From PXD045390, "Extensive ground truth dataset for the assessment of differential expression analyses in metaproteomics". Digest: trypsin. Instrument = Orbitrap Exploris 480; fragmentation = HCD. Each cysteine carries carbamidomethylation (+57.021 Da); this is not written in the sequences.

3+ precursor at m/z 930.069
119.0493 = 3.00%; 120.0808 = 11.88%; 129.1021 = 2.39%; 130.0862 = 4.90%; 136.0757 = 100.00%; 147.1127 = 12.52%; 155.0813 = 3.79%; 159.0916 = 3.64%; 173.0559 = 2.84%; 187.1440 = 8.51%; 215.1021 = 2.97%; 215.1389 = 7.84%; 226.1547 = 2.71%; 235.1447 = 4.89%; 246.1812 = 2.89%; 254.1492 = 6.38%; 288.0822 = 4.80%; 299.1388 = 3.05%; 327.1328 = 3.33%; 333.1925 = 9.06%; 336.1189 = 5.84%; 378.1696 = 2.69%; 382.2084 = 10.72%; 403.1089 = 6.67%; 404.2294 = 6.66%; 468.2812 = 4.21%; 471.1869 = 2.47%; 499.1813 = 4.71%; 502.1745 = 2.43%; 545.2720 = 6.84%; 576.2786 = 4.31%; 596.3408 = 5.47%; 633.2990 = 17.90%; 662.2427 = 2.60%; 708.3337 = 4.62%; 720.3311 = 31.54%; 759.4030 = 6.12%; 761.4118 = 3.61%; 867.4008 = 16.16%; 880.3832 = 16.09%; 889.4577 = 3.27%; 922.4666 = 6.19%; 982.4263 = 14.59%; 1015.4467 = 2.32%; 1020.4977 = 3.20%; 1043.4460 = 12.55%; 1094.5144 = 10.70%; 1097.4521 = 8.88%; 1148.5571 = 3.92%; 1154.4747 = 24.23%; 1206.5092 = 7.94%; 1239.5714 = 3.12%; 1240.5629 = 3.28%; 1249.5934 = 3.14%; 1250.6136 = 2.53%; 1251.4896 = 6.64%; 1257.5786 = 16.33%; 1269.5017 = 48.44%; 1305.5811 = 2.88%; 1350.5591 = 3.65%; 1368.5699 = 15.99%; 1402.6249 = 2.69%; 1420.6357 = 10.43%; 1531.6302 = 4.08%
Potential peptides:
  ITPGVQYYGDYYVDGDDFSGGDAWK | 0.99
PTMs: none
Molecular formula: C128H170N28O43
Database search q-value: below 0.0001
Order taken from the database: I1-T2, P3-V5, G9-D10, G21-D22
Labelled peaks:
120.0808	immonium F
129.1021	y1-H2O
130.0862	y1-NH3
136.0757	immonium Y
147.1127	y1
155.0813	internal PG
159.0916	immonium W
173.0559	internal GD
187.1440	a2
215.1021	internal VD
215.1389	b2
254.1492	internal PGV
288.0822	internal DGD
299.1388	internal YY-CO
327.1328	internal YY
333.1925	y2
336.1189	internal YGD
382.2084	internal PGVQ
403.1089	internal DGDD
404.2294	y3
468.2812	b5
499.1813	internal YYGD
545.2720	internal PGVQY
576.2786	y5
596.3408	b6
633.2990	y6
708.3337	internal PGVQYY
720.3311	y7
759.4030	b7
867.4008	y8
922.4666	b8
982.4263	y9
1094.5144	b10
1097.4521	y10
1154.4747	y11
1239.5714	b11-H2O
1240.5629	b11-NH3
1251.4896	y12-H2O
1257.5786	b11
1269.5017	y12
1350.5591	y13-H2O
1368.5699	y13
1402.6249	b12-H2O
1420.6357	b12
1531.6302	y14